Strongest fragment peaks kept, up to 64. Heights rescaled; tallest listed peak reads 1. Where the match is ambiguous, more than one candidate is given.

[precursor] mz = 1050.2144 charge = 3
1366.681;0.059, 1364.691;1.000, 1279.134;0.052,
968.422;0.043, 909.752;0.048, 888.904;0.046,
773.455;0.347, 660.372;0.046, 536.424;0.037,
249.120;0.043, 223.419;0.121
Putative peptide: KVDFAVIPVENSIEGSVPEVYDLLMQTR (60%)
Observed mass: 3147.621 Da
Labelled peaks:
1364.691: y11
773.455: b7
660.372: b6

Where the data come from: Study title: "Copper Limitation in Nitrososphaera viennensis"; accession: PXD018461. Species of origin: Nitrososphaera viennensis EN76. Sample details: strain: EN76; material: cells; treatment: copper limitation (TETA chelator); time: 13 days; extract: TRIzol protein extract. Digestion: trypsin. Recorded on Q Exactive Plus. Charge deconvolution was applied to those fragments whose charge was readable.